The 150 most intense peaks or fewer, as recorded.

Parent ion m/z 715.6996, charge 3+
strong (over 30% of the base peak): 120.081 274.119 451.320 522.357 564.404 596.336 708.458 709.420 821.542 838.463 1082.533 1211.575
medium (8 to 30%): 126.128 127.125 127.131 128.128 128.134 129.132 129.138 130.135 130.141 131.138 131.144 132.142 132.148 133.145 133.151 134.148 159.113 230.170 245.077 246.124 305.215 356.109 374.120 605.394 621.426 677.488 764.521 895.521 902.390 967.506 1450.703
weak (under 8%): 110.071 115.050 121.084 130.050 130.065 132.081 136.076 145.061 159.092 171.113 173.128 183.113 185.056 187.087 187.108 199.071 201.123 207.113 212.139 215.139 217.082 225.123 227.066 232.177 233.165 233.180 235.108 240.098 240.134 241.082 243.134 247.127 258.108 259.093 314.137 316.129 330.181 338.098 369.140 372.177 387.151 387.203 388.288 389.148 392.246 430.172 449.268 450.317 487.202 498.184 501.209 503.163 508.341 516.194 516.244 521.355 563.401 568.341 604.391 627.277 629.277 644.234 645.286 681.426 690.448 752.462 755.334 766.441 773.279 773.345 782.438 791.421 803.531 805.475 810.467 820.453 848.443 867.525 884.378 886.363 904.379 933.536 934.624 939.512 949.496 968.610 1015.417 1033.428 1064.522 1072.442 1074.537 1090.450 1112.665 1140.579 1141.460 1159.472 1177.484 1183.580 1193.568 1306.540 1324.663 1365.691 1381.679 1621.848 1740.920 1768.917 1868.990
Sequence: SWIEEQEMGSFLSVAK[TMTpro] [0.99]
Share of listed intensity explained: 53%
Bond coverage: 14 of 15
Peak annotations: 451.320 y1 +K[TMTpro], 522.357 y2 +A, 621.426 y3 +V, 708.458 y4 +S, 821.542 y5 +L, 968.610 y6 +F, 1112.665 y8 +GS, 274.119 b2 +SW, 387.203 b3 +I, 516.244 b4 +E, 645.286 b5 +E, 773.345 b6 +Q, 902.390 b7 +E, 1033.428 b8 +M, 1090.450 b9 +G, 1177.484 b10 +S, 690.448 y4-H2O, 803.531 y5-H2O, 627.277 b5-H2O, 755.334 b6-H2O, 884.378 b7-H2O, 1015.417 b8-H2O, 1072.442 b9-H2O, 1159.472 b10-H2O, 1306.540 b11-H2O, 246.124 a2, 369.140 internal-EEQ-H2O, 372.177 internal-IEE, 387.151 internal-EEQ, 389.148 internal-QEM, 516.194 internal-EEQE, 120.081 Imm-F, 159.092 Imm-W, 305.215 intact tag, 126.128 reporter, 127.125 reporter, 127.131 reporter, 128.128 reporter, 128.134 reporter, 129.132 reporter, 129.138 reporter, 130.135 reporter, 130.141 reporter, 131.138 reporter, 131.144 reporter, 132.142 reporter, 132.148 reporter, 133.145 reporter, 133.151 reporter, 134.148 reporter, 121.084 Imm-F iso1, 247.127 a2 iso1

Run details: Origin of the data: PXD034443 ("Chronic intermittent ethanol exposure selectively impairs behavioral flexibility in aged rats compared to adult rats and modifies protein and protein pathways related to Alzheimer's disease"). The sample comes from Rattus norvegicus. The sample: material: hippocampus; time: young adult (8 weeks old at start); tmt mix: ethanol gavage and water gavage rats; fraction: 22. Peptides were generated by digestion with trypsin. Acquisition instrument: Q Exactive HF.